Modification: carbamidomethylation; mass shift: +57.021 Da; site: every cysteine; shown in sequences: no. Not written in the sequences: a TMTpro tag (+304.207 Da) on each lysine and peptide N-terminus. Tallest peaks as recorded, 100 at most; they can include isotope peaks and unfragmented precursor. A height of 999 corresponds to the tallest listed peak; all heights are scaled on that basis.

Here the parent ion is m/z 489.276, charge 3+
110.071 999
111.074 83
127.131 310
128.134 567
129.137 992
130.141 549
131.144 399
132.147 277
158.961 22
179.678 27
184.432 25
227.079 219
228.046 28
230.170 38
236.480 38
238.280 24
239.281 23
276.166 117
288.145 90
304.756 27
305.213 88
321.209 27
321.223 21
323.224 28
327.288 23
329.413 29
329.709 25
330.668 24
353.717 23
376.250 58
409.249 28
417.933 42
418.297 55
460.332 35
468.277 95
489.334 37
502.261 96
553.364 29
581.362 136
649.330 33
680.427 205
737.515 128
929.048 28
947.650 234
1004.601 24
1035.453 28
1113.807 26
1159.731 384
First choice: YIVHFPETR (99%)
Modified residues: only the fixed ones
Formula: C63[13C]7H105N15[15N]2O17
Monoisotopic mass: 1464.8050 Da
Share of listed intensity explained: 73%
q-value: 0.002
Observed mass: 1464.806 Da
Peak identities: H immonium at 110.071 | H immonium 13C at 111.074 | reporter at 127.131 | reporter at 128.134 | reporter at 129.137 | reporter at 130.141 | reporter at 131.144 | reporter at 132.147 | y2 at 276.166 | intact tag at 305.213 | b4(2+) at 409.249 | b1 at 468.277 | y4 at 502.261 | a2 at 553.364 | b2 at 581.362 | y5 at 649.330 | b3 at 680.427

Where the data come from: Proteins were digested with trypsin. Data were collected on Orbitrap Exploris 480. Charge deconvolution was applied to those fragments whose charge was readable.